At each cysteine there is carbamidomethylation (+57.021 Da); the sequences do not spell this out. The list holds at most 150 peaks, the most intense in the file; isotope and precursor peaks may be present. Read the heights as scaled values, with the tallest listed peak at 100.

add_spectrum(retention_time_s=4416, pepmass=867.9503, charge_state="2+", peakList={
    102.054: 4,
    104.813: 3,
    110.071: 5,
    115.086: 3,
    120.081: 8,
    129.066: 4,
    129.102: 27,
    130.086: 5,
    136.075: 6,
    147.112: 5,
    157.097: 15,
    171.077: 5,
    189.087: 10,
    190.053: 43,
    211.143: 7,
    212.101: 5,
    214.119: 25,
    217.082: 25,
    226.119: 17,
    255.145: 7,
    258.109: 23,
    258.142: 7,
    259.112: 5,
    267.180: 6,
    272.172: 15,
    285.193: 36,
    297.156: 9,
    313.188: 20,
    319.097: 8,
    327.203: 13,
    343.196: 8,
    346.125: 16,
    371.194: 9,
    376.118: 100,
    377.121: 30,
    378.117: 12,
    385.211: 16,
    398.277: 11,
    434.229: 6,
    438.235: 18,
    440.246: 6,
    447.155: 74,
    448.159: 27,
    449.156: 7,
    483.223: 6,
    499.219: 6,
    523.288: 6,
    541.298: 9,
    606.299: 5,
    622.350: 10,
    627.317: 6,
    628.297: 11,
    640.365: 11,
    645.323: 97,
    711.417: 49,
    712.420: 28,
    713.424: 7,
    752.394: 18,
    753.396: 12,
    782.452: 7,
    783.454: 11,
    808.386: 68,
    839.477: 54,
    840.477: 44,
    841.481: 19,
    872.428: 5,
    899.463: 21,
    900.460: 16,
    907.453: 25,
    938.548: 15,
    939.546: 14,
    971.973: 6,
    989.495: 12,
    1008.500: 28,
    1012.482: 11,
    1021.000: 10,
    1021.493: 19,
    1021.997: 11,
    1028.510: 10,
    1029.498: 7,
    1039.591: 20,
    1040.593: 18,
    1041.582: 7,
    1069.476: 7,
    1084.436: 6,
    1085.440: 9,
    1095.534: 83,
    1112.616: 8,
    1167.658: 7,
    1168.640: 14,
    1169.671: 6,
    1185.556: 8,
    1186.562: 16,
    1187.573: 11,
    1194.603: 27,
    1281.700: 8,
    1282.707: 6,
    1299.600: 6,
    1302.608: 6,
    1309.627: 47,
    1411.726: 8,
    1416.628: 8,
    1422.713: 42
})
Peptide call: GVGVLDVSTVYPNSEAK - very strong, 99%
Mods: none; Calculated monoisotopic mass: 1733.8836 Da; Error: +1.4 ppm; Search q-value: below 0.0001; Protein match: Uncharacterized protein (TGME49_217680, S8EUV4); Protein positions: 529-545; Species: Toxoplasma gondii; Measured neutral mass: 1733.886 Da; Stretches of unproven order: G1-V2, P12-N13, S14-A16
Ions assigned: 147.11: y1; 434.23: y4; 645.32: y6; 808.39: y7; 907.45: y8; 1008.50: y9; 1095.53: y10; 1194.60: y11; 1309.63: y12; 1422.71: y13; 157.10: b2; 214.12: b3; 313.19: b4; 541.30: b6; 640.37: b7; 130.09: y1-NH3; 627.32: y6-H2O; 628.30: y6-NH3; 752.39: y14-H2O 2+; 523.29: b6-H2O; 129.10: a2; 285.19: a4; 385.21: GVLD internal; 499.22: PNSEA internal; 102.05: E immonium; 136.08: Y immonium

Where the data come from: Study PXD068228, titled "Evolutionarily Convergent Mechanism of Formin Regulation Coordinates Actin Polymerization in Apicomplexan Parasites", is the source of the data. Taxon: Toxoplasma gondii ME49. Sample conditions: strain: ME49; extract: in-gel tryptic digest. The proteins underwent trypsin digestion. For these measurements the instrument was Orbitrap Eclipse.